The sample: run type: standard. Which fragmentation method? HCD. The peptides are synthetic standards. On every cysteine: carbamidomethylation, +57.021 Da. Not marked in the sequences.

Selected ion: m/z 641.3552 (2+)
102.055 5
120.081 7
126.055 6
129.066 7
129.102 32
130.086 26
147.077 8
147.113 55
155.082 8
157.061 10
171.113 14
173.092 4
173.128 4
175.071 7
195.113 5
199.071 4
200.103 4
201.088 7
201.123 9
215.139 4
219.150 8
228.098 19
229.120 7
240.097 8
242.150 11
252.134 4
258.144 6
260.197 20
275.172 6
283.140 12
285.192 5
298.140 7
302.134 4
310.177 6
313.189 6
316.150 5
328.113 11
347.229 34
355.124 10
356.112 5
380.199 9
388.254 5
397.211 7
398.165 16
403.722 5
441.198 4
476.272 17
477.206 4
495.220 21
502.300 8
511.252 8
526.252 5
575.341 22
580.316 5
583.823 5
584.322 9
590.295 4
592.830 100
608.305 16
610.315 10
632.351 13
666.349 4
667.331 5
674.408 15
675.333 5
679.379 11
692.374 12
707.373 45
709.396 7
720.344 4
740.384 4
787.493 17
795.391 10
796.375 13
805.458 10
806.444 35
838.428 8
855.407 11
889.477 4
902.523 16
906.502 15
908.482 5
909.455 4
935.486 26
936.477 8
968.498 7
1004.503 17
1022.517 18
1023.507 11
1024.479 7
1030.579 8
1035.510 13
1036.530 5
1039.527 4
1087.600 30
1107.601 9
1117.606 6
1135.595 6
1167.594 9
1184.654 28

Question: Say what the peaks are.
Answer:
m/z 102.055: E immonium
m/z 129.102: y1-H2O
m/z 130.086: y1-NH3
m/z 147.113: y1
m/z 155.082: int. PG
m/z 173.128: int. SL-CO
m/z 195.113: b2
m/z 201.123: int. SL
m/z 229.120: int. DL
m/z 252.134: b3
m/z 260.197: y2
m/z 283.140: int. PGQ
m/z 298.140: int. VES-H2O
m/z 316.150: int. VES
m/z 347.229: y3
m/z 398.165: int. PGQD
m/z 476.272: y4
m/z 477.206: b5-H2O
m/z 495.220: b5
m/z 511.252: int. PGQDL
m/z 575.341: y5
m/z 583.823: y11-H2O 2+
m/z 584.322: y11-NH3 2+
m/z 590.295: b6-H2O
m/z 592.830: y11 2+
m/z 608.305: b6
m/z 632.351: precursor-H2O 2+
m/z 674.408: y6
m/z 679.379: a7
m/z 707.373: b7
m/z 787.493: y7
m/z 806.444: b8
m/z 902.523: y8
m/z 935.486: b9
m/z 1004.503: b10-H2O
m/z 1022.517: b10
m/z 1030.579: y9
m/z 1087.600: y10
m/z 1107.601: a11
m/z 1135.595: b11
m/z 1184.654: y11

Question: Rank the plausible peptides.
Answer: PPGQDLVVESLK
Assignment confidence: confident, 99%

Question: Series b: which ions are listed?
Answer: b2, b3, b5, b6, b7, b8, b9, b10 and b11.

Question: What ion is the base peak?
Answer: For m/z 592.830, the assignment is y11 2+: the last 11 residues (PGQDLVVESLK), charge 2+.

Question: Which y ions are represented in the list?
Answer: y1, y2, y3, y4, y5, y6, y7, y8, y9, y10 and y11.